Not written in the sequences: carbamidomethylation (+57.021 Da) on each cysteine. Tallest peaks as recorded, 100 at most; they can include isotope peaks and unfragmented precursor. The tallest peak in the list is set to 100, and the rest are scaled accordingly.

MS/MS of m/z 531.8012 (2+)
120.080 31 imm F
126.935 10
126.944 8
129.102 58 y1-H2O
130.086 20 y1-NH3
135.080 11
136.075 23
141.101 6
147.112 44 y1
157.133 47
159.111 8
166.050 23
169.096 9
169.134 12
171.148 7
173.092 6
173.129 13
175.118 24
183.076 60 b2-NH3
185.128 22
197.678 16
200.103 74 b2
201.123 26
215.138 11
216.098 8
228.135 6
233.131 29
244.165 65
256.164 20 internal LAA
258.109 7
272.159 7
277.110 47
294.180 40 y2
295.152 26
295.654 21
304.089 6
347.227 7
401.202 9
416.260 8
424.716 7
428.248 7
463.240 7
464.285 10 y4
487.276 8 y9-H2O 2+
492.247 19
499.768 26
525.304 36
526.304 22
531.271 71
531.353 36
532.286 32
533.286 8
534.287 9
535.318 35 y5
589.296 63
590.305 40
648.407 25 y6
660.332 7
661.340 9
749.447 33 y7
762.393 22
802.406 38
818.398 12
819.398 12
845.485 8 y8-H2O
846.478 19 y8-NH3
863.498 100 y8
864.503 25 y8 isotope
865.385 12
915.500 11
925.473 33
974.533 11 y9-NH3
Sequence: AQNTLAAVFK
Confidence in the match: 99%
Not ruled out: nothing close
Formula: C48H79N13O14
Calculated mass: 1061.5869 Da
Explained intensity: 37%
Order not fixed by the main ion series: A1-Q2, A7-V8

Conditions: The protease used was trypsin. Ion dissociation was performed by HCD.